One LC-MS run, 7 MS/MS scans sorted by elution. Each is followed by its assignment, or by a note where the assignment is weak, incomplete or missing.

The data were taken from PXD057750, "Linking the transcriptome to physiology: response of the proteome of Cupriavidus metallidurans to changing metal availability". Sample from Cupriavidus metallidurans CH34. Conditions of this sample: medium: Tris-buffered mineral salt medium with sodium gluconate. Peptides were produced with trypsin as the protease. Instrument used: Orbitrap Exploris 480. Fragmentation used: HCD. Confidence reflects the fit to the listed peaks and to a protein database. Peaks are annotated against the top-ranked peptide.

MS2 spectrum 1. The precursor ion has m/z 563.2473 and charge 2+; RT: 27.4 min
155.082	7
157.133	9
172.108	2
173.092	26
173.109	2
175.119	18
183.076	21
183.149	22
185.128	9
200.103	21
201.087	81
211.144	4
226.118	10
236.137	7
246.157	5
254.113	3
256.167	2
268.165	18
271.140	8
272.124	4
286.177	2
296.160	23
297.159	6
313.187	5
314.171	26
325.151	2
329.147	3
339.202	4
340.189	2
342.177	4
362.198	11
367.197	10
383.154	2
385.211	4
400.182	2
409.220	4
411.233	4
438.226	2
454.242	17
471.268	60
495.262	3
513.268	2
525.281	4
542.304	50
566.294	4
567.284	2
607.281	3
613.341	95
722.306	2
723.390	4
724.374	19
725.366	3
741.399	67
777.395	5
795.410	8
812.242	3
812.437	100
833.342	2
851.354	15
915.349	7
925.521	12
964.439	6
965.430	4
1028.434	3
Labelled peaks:
  175.119 y1 +R
  409.220 y3 +AY
  915.349 y7
  1028.434 y8 +I
  211.144 b2 +PI
  340.189 b3 +E
  254.113 y4-17(2+)
  607.281 y5-64
  722.306 y6-64
  851.354 y7-64
  964.439 y8-64
  183.149 a2
Ranked matches:
  PIEDM[+15.9949]DAYR - uncertain, 45%

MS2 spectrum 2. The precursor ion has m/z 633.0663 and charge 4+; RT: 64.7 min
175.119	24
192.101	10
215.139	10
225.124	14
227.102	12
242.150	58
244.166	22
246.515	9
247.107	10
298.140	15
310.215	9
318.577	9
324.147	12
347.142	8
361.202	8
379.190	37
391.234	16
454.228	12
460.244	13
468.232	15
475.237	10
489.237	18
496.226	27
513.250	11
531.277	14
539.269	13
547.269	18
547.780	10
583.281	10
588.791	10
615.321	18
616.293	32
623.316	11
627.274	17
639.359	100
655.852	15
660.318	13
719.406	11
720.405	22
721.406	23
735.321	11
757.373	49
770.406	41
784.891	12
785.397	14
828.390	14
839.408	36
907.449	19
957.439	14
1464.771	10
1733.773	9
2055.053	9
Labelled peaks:
  244.166 y2 +PK
  460.244 y4 +SE
  531.277 y5 +A
  660.318 y6 +E
  757.373 y7 +P
  379.190 y7(2+)
  957.439 y9 +EA
  242.150 b2 +LQ
  468.232 b13(3+)
  225.124 b2-17
  298.140 int. EAP
  454.228 int. PDAGL
Ranked matches:
  LQLATPHN[+0.9840]KDPDAGLEAPEASEPK - probable, 90%
Monoisotopic mass: 2528.2395 Da
Taxon: Cupriavidus metallidurans
Order not shown by the fragments: L1-Q2, L3-A13, G14-L15, E16-A17, S21-E22, P23-K24

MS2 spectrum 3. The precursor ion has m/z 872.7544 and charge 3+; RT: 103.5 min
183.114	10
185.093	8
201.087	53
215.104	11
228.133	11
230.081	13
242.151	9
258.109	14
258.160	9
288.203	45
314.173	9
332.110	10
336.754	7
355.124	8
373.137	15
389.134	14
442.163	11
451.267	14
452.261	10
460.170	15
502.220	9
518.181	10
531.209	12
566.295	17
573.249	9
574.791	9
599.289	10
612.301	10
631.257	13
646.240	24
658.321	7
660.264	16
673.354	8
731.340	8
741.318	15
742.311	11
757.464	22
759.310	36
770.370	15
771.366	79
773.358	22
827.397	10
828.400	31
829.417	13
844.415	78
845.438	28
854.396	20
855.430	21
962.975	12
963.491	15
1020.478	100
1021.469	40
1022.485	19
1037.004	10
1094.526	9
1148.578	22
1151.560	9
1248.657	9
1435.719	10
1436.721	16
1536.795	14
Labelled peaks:
  451.267 y3 +LYR
  566.295 y4 +D
  1020.478 y9
  1148.578 y10 +K
  574.791 y10(2+)
  1435.719 y13 +STV
  962.975 y17(2+)
  201.087 b2 +AE
  314.173 b3 +L
  773.358 b7-18
  1436.721 y13 M+1
Ranked matches:
  AELNDFTTWTSTVKPGQGDDLYR via the M+2 peak - probable, 90%
Monoisotopic mass: 2613.2347 Da
Taxon: Cupriavidus metallidurans
Order not shown by the fragments: A1-E2, N4-F6, T7-T10, S11-V13, P15-D19, L21-R23

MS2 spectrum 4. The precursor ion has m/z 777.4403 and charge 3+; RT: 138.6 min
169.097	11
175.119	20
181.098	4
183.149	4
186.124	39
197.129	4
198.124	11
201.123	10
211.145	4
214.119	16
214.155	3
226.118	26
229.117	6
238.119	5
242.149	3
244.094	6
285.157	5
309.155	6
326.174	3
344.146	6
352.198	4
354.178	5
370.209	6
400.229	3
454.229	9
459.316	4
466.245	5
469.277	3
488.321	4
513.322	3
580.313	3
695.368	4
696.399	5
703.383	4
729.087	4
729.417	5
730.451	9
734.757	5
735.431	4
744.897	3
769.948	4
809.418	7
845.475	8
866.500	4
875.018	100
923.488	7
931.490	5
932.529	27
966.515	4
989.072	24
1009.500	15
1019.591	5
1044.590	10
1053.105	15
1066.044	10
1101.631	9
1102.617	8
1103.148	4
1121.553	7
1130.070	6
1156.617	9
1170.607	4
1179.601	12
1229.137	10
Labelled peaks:
  175.119 y1 +R
  488.321 y4 +LTV
  730.451 y6 +LE
  845.475 y7 +D
  1156.617 y10 +PVD
  769.948 y13(2+) +LLR
  875.018 y15(2+) +PI
  932.529 y16(2+) +D
  989.072 y17(2+) +I
  1053.105 y18(2+) +Q
  1101.631 y19(2+) +P
  734.757 y19(3+)
  226.118 b2 +[+57.0215]-AP
  354.178 b3 +Q
  866.500 y15-17(2+)
  1044.590 y18-17(2+)
  198.124 a2
  183.149 int. PI-28
  197.129 int. PV
  201.123 int. TV
  211.145 int. PI
  214.155 int. QI-28
  229.117 int. ID
  242.149 int. QI
  326.174 int. IDP
  344.146 int. DDL
  454.229 int. PQID
Ranked matches:
  [+57.0215]-APQIDPILLRPVDDLELTVR - favoured, 75%

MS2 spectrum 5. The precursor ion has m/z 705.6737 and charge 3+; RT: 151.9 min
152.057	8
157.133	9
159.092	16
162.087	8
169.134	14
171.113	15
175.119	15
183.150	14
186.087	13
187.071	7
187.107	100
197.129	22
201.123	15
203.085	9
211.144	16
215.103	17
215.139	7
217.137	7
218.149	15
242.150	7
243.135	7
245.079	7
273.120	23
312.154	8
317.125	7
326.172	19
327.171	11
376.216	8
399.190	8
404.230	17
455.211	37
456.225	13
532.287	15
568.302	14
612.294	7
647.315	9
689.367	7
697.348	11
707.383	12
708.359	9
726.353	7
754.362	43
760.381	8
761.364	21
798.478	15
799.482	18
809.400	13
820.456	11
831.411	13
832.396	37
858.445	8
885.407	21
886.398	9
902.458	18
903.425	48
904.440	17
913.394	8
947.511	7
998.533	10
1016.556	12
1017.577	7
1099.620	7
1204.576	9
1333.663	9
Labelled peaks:
  218.149 y2 +AK
  404.230 y3 +W
  532.287 y4 +Q
  647.315 y5 +N[+0.9840]
  761.364 y6 +N
  832.396 y7 +A
  903.425 y8 +A
  1204.576 y11 +GML
  215.103 b2 +DV
  312.154 b3 +P
  201.123 y2-17
  886.398 y8-17
  187.107 a2
  326.172 int. PLD
  455.211 int. PLDE
  159.092 imm W
Ranked matches:
  DVPLDEIEGMLAANN[+0.9840]QWAK - probable, 95%
Monoisotopic mass: 2113.9990 Da
Taxon: Cupriavidus metallidurans
Order not shown by the fragments: D1-V2, L4-E8, G9-L11, A18-K19

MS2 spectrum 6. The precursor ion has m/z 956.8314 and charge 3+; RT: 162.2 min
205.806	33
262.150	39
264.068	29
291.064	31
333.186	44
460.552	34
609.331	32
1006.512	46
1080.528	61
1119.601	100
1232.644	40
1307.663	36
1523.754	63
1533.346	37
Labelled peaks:
  262.150 y2 +SR
  609.331 y5 +YLA
  1080.528 y9
  1307.663 y11 +NL
  1523.754 y13 +TD
  333.186 b2 +FK[+57.0215]
  1006.512 b9
  1119.601 b10 +L
Ranked matches:
  FK[+57.0215]AMGLDSVLIITDNLDENLYLASR - outside chance, 30%
  [+57.0215]-FKAMGLDSVLIITDNLDENLYLASR - outside chance, 5%

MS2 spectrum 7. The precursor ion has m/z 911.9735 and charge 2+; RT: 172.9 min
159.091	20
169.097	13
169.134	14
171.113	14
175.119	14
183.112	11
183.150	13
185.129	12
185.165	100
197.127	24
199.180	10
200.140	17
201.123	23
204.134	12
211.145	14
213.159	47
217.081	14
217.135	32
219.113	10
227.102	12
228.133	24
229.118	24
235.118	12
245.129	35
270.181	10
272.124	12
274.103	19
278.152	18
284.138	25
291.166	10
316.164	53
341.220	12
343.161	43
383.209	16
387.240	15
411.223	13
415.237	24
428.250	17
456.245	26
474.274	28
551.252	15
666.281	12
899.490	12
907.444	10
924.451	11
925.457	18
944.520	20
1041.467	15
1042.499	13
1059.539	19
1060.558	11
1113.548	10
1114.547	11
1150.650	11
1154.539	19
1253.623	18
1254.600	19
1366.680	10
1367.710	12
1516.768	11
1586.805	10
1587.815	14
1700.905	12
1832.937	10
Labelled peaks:
  204.134 y2 +GK
  291.166 y3 +S
  551.252 y5 +ME
  666.281 y6 +D
  1041.467 y9 +DFI
  1154.539 y10 +I
  1253.623 y11 +V
  1366.680 y12 +I
  229.118 b2 +DL
  343.161 b4 +GG
  456.245 b5 +L
  201.123 a2
  428.250 a5
Ranked matches:
  DLGGLIVIDFIDMESGK via the M+1 peak - secure, 99%
Monoisotopic mass: 1820.9230 Da
Taxon: Cupriavidus metallidurans
Order not shown by the fragments: D1-L2, D9-I11, M13-E14, G16-K17